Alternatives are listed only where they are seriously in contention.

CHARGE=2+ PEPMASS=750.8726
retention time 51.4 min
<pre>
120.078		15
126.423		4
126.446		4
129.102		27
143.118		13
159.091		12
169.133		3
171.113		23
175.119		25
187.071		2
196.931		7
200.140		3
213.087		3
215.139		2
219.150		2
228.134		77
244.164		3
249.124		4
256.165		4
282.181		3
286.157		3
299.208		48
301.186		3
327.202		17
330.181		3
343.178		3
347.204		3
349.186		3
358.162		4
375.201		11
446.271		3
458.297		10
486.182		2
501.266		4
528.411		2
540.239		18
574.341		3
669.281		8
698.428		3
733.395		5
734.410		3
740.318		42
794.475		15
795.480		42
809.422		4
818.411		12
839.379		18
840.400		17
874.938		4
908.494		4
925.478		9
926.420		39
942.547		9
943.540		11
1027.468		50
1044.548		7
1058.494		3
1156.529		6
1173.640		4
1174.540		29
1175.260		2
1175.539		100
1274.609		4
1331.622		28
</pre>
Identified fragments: 175.119 = y1 +R; 540.239 = y4 +SYD; 669.281 = y5 +E; 740.318 = y6 +A; 839.379 = y7 +V; 926.420 = y8 +S; 1027.468 = y9 +T; 1174.540 = y10 +F; 171.113 = b2 +VA; 228.134 = b3 +G; 327.202 = b4 +V; 1156.529 = y10-H2O; 143.118 = a2; 200.140 = a3; 299.208 = a4; 249.124 = internal FT; 375.201 = internal AGVF
Suggested sequence: VAGVFTSVAESYDR (confidence 0.99)
Chemical formula: C66H101N17O23
Monoisotopic mass: 1499.7256 Da
Backbone bonds with an ion: 10 of 13
Species: Sordaria macrospora
Residues whose order the peaks leave open: V1-A2, S11-D13

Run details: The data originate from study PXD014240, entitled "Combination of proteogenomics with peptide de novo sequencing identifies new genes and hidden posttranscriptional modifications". The sample originates from Sordaria macrospora. Experimental condition: strain: R19027 (wild type); genotype: wild type; genome: PRJNA391581; material: mycelium; time: 7 days; medium: BMM liquid medium; method: trypsin digestion, pH 8. Protease: trypsin.